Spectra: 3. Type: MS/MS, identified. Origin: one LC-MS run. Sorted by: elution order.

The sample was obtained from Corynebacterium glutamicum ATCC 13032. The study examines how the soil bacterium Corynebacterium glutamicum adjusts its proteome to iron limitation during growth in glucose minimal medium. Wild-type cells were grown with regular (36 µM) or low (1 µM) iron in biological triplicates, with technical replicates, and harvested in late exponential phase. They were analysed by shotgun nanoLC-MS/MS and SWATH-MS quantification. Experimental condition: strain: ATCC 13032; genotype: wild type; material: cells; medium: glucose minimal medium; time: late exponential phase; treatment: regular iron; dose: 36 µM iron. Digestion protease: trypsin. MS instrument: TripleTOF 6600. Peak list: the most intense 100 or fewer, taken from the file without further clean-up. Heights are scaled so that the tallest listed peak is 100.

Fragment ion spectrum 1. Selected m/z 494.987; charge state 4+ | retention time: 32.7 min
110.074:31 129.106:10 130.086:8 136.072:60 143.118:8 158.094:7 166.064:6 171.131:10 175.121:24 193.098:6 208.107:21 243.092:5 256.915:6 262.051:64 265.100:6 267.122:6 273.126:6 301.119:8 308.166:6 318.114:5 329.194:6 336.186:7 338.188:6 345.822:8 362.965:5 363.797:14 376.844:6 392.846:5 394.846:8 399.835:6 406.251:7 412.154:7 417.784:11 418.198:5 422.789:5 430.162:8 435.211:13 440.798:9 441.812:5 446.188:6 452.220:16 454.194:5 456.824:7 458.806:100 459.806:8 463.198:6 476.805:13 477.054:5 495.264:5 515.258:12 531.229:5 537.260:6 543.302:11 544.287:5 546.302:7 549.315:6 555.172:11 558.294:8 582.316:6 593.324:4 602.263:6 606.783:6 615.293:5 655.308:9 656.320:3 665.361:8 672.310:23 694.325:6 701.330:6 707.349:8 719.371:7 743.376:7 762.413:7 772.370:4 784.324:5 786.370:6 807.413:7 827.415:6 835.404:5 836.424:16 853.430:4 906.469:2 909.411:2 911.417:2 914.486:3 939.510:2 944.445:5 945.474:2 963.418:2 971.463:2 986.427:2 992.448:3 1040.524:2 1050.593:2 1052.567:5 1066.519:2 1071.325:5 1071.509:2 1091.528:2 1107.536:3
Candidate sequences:
  QPVVHYEHTDVGYNYR	90%
Formula: C89H125N25O27 | Calculated monoisotopic mass: 1975.9177 Da | Protein match: Predicted pyridoxal phosphate-dependent enzyme apparently involved in regulation of cell wall biogenesis (Cgl0348, Q8NTF9) | Measured neutral mass: 1975.919 Da | Stretches of unproven order: Q1-E7, H8-T9, D10-V11
What each peak is:
110.074,immonium H
158.094,y1-NH3
175.121,y1
208.107,b2-H2O
308.166,b3-NH3
338.188,y2
406.251,b4-H2O
435.211,y3-NH3
452.220,y3
537.260,b9-H2O++
543.302,b5-H2O
544.287,b5-NH3
615.293,y4
672.310,y5
707.349,b6-NH3
835.404,b7-H2O
853.430,b7
1091.528,b9

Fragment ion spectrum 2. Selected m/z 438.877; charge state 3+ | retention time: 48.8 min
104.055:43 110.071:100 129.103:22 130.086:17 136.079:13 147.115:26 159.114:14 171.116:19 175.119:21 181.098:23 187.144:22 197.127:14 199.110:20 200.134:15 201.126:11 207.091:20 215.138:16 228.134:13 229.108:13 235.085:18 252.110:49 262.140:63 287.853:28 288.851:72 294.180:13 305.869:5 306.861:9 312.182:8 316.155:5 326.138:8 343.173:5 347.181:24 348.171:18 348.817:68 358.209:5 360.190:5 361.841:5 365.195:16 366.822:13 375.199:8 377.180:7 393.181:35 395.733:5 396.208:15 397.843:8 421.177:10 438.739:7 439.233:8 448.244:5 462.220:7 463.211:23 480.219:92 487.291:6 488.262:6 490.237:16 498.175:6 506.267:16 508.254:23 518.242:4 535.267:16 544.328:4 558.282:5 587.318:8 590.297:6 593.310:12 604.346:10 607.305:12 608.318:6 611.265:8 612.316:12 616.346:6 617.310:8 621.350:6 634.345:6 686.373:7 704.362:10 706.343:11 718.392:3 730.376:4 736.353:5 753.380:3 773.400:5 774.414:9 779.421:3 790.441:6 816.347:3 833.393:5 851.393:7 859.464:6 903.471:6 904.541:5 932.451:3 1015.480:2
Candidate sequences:
  HNLDMPTIMDK	99%
Formula: C55H91N15O18S2 | Calculated monoisotopic mass: 1313.6108 Da | Protein match: Valine--tRNA ligase (valS, Q8NN37) | Measured neutral mass: 1313.609 Da | Stretches of unproven order: H1-N2
What each peak is:
104.055,immonium M
110.071,immonium H
129.103,y1-H2O
130.086,y1-NH3
147.115,y1
181.098,int(PT-H2O)
187.144,int(TI-CO)
199.110,int(PT)
215.138,int(TI)
228.134,int(NL)
235.085,b2-NH3
252.110,b2
262.140,y2
347.181,b3-H2O
348.171,b3-NH3
365.195,b3
393.181,y3
462.220,b4-H2O
480.219,b4
488.262,y4-H2O
506.267,y4
518.242,b9-H2O++
590.297,y5-NH3
607.305,y5
611.265,b5
704.362,y6

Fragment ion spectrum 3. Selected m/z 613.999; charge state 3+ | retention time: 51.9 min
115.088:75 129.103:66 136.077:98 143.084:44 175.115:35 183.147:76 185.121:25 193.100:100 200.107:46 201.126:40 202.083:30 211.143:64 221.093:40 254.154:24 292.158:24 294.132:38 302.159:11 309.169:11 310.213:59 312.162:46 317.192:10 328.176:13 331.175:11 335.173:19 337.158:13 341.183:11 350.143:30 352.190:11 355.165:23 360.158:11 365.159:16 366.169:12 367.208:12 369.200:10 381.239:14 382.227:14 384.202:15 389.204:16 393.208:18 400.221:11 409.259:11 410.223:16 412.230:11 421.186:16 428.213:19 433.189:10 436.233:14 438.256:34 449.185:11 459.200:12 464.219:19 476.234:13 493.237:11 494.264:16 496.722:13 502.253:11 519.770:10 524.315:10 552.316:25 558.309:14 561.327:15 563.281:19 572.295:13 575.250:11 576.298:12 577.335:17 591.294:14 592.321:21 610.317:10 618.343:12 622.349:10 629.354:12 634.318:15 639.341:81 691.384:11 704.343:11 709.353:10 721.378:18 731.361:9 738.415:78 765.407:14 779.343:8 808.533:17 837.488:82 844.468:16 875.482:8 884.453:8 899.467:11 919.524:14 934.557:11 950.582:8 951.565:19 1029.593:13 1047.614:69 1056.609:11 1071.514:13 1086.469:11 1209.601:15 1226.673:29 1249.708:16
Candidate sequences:
  AAGYEVTTPIVVSNYKK	99%
Formula: C84H134N20O26 | Calculated monoisotopic mass: 1838.9778 Da | Protein match: protein-N(pi)-phosphohistidine--sucrose phosphotransferase (Cgl2642, Q8NMD6) | Measured neutral mass: 1838.975 Da | Stretches of unproven order: Y4-V6, N14-K17
What each peak is:
115.088,a2
129.103,y1-H2O
136.077,immonium Y
143.084,b2
200.107,b3
310.213,int(PIV)
400.221,int(VVSN)
464.219,int(VSNY)
524.315,y9++
552.316,y4
639.341,y5
721.378,y6-NH3
738.415,y6
837.488,y7
950.582,y8
1029.593,y9-H2O
1047.614,y9
1249.708,y11